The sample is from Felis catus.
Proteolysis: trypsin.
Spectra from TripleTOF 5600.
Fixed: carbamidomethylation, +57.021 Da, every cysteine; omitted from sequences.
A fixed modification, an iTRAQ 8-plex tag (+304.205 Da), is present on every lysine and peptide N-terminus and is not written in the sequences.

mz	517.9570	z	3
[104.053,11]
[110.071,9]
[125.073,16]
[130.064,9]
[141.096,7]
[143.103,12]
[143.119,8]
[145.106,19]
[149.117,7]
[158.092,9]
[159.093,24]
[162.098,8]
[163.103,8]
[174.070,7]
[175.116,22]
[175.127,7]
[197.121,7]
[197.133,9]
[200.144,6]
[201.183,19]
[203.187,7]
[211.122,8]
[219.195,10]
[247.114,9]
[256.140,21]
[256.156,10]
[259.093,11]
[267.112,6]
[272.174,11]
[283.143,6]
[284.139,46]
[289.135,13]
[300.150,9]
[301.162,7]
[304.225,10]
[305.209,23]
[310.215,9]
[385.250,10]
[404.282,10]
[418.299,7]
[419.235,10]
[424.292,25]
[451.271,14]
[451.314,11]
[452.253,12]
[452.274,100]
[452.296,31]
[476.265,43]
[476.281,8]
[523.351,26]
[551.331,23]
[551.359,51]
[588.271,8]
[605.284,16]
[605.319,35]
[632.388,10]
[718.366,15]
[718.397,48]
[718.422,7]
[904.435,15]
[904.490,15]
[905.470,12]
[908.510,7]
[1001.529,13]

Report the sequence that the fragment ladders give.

The 3+ precursor at m/z 517.9570 corresponds to a neutral mass of 1550.849 Da.

y ladder as read from the C-terminus, with water plus a proton (19.018) as the base:
y1 175.116: +156.098 = R
y3 419.235: +244.119 = a gap that may be F + P, or L/I + M (this step gives no order)
y4 476.265: +57.030 = G
y5 605.319: +129.054 = E
y6 718.397: +113.078 = L/I
y8 1001.529: +283.132 = a gap that may be P + W (this step gives no order)
What remains between the final y ion and the whole peptide (MH+)? 550.33 = a gap that may be F + V, or M(+15.99) + V, after taking off the terminal +304.21 (this step gives no order)

From the N-terminus, the b series, with one proton (1.007) as its origin:
b1 452.274: +451.267 = F with the terminal +304.21
b2 551.359: +99.085 = V

What the steps support is FV<283.132>LEG<244.119>R; they leave the rest open. Any L could be I.

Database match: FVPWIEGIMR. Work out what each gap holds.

283.132: PW, 283.132 by calculation
244.119: IM, 244.125 by calculation
Its calculated mass is 1550.859 Da, and the precursor gives 1550.849.

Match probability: 99%
Interpreted peaks:
175.116 y1
419.235 y3
476.265 y4
605.319 y5
718.397 y6
1001.529 y8
452.274 b1
551.359 b2
158.092 y1-NH3
289.135 y2-NH3
588.271 y5-NH3
424.292 a1
523.351 a2
284.139 int. PW
104.053 imm. M
159.093 imm. W